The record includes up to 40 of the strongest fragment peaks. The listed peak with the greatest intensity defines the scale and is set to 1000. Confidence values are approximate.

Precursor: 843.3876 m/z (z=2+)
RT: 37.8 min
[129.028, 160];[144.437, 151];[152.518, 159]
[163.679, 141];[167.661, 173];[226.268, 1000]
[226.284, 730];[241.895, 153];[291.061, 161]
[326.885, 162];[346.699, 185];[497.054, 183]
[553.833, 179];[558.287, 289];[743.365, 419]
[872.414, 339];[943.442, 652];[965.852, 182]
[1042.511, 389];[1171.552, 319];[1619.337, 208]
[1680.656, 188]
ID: VDGDGAEVAEGGAGGAPEK - 90%
Chemical formula: C68H108N20O30 | Calculated mass: 1684.7540 Da | Precursor mass error: +3.9 ppm | Explained intensity: 37% | Backbone bonds with an ion: 6 of 18 | Species: Chlamydomonas reinhardtii | Precursor neutral mass: 1684.761 Da | Order taken from the database: V1-A6, G11-A13, G14-K19
What each peak is:
[129.028, 160] ?;[144.437, 151] ?;[152.518, 159] ?
[163.679, 141] ?;[167.661, 173] ?;[226.268, 1000] ?
[226.284, 730] ?;[241.895, 153] ?;[291.061, 161] ?
[326.885, 162] ?;[346.699, 185] ?;[497.054, 183] ?
[553.833, 179] ?;[558.287, 289] y6;[743.365, 419] y9
[872.414, 339] y10;[943.442, 652] y11;[965.852, 182] ?
[1042.511, 389] y12;[1171.552, 319] y13;[1619.337, 208] ?
[1680.656, 188] ?

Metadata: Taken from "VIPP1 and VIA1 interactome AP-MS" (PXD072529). Species listed for the study: Synechocystis sp. PCC 6803 and Chlamydomonas reinhardtii. The sample: extract: co-immunoprecipitation eluate, in-gel trypsin digest. Digest: trypsin. These are HCD spectra.